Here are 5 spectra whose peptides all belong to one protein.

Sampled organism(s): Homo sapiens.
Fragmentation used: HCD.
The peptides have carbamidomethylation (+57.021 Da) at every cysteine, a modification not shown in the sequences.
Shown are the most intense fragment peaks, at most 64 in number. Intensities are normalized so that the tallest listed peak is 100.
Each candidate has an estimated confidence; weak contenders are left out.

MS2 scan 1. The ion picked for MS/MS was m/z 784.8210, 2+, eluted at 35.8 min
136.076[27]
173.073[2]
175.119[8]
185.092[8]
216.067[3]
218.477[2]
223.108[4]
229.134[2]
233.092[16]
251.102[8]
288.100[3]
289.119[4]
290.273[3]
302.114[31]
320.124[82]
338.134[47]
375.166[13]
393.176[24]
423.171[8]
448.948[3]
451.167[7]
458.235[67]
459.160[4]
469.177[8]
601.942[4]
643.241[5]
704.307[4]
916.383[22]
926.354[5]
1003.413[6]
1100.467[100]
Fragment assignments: 136.076 imm(Y); 175.119 y1; 185.092 internal PS; 223.108 a2; 233.092 b2-H2O; 251.102 b2; 320.124 b3-H2O; 338.134 b3; 451.167 b4-H2O; 458.235 y4; 469.177 b4; 643.241 internal PSPDMD; 704.307 y6; 916.383 y8; 1003.413 y9; 1100.467 y10
Top hit: YSSMPSPDMDPADR
Assignment confidence: almost certain, 99%

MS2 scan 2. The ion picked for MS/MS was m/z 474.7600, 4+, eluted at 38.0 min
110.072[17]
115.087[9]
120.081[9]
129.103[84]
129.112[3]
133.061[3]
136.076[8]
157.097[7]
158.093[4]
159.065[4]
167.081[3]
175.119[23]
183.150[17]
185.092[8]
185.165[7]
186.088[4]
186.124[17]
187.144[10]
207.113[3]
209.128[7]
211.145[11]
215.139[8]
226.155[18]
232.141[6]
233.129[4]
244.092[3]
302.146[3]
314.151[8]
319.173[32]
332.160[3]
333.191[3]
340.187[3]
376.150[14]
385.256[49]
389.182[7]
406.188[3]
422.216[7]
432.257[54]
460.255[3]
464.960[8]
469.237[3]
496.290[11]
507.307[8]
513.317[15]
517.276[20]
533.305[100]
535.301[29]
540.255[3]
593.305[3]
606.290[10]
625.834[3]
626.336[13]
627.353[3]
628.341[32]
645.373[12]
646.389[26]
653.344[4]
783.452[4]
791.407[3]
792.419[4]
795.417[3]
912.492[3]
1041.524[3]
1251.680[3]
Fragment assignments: 110.072 imm(H); 120.081 imm(F); 129.112 imm(R); 157.097 b3(2+); 158.093 y1-NH3; 167.081 internal PS-H2O; 175.119 y1; 183.150 internal PL-CO; 185.092 internal PS; 186.124 internal GK; 187.144 internal LT-CO; 209.128 b2-NH3; 211.145 internal PL; 215.139 internal LT; 226.155 b2; 232.141 y2; 302.146 y3-NH3; 314.151 internal PSF-H2O; 319.173 y3; 332.160 internal PSF; 333.191 internal FGK; 340.187 internal PLE; 389.182 internal PSFG; 432.257 y4; 460.255 b4; 517.276 b5; 533.305 y5; 606.290 internal PLEEH; 625.834 b11(2+); 626.336 y11(2+); 628.341 b6-NH3; 645.373 b6; 646.389 y6; 783.452 y7; 912.492 y8; 1041.524 y9; 1251.680 y11
Top hit: KPSFGKPLEEHLTISGR
Assignment confidence: highly likely, 90%

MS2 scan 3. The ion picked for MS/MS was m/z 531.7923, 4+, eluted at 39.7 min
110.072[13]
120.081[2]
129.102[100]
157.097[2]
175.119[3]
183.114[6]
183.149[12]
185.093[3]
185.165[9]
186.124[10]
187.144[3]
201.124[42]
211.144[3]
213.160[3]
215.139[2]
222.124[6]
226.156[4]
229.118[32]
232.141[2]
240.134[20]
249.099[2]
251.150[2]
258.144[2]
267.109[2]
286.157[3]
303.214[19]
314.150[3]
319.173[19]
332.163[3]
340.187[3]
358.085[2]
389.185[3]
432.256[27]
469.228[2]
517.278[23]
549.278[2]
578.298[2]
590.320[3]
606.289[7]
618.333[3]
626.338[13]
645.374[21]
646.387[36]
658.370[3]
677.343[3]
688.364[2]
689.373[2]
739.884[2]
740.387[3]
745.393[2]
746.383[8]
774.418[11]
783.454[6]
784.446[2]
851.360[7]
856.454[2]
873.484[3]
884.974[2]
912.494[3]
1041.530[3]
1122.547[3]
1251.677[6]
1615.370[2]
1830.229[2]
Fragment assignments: 110.072 imm(H); 120.081 imm(F); 175.119 y1; 201.124 a2; 229.118 b2; 232.141 y2; 240.134 internal ISG-H2O; 258.144 internal ISG; 314.150 internal PSF-H2O; 319.173 y3; 332.163 internal PSF; 340.187 b3-NH3; 389.185 internal PSFG; 432.256 y4; 469.228 internal PLEE; 517.278 internal PSFGK; 606.289 internal PLEEH; 626.338 y11(2+); 646.387 y6; 688.364 b6; 739.884 b13(2+); 740.387 b13(2+) isotope; 745.393 b7; 783.454 y7; 856.454 b8-NH3; 873.484 b8; 912.494 y8; 1041.530 y9; 1251.677 y11
Top hit: VEKPSFGKPLEEHLTISGR
Assignment confidence: almost certain, 99%

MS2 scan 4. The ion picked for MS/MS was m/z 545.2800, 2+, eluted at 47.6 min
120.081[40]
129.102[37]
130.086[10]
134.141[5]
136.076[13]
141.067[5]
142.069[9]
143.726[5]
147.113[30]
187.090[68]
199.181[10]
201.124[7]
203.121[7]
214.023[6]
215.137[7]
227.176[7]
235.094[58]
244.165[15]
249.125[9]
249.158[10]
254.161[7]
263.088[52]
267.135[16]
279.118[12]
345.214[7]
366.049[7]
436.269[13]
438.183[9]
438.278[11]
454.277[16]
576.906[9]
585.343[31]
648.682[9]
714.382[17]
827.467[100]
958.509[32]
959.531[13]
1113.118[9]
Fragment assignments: 120.081 imm(F); 129.102 y1-H2O; 130.086 y1-NH3; 136.076 imm(Y); 147.113 y1; 235.094 a2; 263.088 b2; 585.343 y4; 714.382 y5; 827.467 y6; 958.509 y7
Top hit: MMLEFYKK
Assignment confidence: highly likely, 90%

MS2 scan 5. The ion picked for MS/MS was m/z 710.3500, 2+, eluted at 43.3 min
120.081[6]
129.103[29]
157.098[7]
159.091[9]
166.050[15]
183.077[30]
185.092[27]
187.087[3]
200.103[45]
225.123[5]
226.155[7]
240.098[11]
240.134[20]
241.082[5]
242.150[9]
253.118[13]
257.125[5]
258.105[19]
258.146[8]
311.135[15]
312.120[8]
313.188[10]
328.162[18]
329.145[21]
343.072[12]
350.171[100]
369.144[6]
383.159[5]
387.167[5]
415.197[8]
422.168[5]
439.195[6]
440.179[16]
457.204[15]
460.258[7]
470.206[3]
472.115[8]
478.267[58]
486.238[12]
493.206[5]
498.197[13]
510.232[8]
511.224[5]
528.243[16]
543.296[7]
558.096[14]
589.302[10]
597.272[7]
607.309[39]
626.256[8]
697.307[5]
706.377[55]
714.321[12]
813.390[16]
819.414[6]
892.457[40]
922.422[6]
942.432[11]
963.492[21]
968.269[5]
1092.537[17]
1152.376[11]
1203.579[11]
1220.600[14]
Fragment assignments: 120.081 imm(F); 157.098 internal PS-CO; 159.091 imm(W); 183.077 b2-NH3; 185.092 internal PS; 200.103 b2; 226.155 internal KP; 240.134 internal EK-H2O; 253.118 y2; 257.125 internal QQ; 258.146 internal EK; 311.135 b3-NH3; 313.188 internal KPS; 328.162 b3; 329.145 internal QEA; 350.171 y3; 387.167 internal EAW; 415.197 internal WVE; 439.195 b4-H2O; 440.179 b4-NH3; 457.204 b4; 460.258 y4-H2O; 478.267 y4; 486.238 internal EAWV; 510.232 b5-H2O; 528.243 b5; 543.296 internal WVEK; 589.302 y5-H2O; 607.309 y5; 706.377 y6; 714.321 b6; 813.390 b7; 892.457 y7; 942.432 b8; 963.492 y8; 1092.537 y9; 1203.579 y10-NH3; 1220.600 y10
Top hit: AQQEAWVEKPSF
Assignment confidence: almost certain, 99%

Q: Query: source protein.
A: Rho GTPase-activating protein 44 (ARHGAP44, Q17R89).

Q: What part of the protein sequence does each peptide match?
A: AQQEAWVEKPSF (242-253), VEKPSFGKPLEEHLTISGR (248-266), KPSFGKPLEEHLTISGR (250-266), YSSMPSPDMDPADR (469-482), MMLEFYKK (499-506).

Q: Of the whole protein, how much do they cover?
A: 47 of 818 amino acid residues (6%).